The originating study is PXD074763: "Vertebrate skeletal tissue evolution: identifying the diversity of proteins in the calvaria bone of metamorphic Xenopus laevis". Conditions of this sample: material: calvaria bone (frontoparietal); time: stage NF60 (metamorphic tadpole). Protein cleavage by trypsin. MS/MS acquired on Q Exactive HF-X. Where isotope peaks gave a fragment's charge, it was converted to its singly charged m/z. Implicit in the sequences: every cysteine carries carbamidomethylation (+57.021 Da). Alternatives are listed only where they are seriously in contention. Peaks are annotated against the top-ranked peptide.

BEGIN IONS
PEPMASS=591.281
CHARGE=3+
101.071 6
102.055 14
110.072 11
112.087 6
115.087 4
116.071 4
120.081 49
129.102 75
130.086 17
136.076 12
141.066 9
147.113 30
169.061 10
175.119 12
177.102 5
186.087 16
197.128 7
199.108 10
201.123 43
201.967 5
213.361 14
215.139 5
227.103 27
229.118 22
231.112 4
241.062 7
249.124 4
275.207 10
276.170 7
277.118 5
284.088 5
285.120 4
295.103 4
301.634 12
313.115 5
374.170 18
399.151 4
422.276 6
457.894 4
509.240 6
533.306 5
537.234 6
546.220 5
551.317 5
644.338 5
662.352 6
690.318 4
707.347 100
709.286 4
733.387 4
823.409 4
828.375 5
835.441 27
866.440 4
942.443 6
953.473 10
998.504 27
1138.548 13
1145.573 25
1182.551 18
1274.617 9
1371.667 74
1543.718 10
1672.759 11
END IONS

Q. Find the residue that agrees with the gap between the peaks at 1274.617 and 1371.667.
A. Gap: 97.050 | Match: proline (P) | Residue mass: 97.053

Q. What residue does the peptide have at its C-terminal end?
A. The residue is arginine (R).

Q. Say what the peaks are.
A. 707.347 y6; 1371.667 y11; 120.081 immonium F; 201.123 a2; 227.103 PE internal; 998.504 y8; 835.441 y7; 1145.573 y9; 229.118 b2; 374.170 PEF internal; 102.055 immonium E; 175.119 y1; 136.076 immonium Y; 1672.759 y14; 1543.718 y13; 199.108 PE-CO internal; 1274.617 y10; 112.087 immonium R-NH3; 537.234 PEFY internal; 828.375 y14-NH3^2+; 277.118 EF internal; 399.151 EGDP internal; 249.124 EF-CO internal; 690.318 y6-NH3

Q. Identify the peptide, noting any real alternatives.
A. VEGDPEFYKPGNTYR
Chance of being right: 99%
Lower-ranked matches: -

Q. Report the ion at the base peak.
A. The peak at m/z 707.347 belongs to y6, i.e. the last 6 residues (PGNTYR), charge 1+.

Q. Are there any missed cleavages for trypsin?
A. Zero.

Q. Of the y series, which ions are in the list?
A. y1, y6, y7, y8, y9, y10, y11, y13 and y14.

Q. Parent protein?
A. Spondin-1 (spon1, P35447), residues 61 to 75 (other genes whose proteins hold it: 1).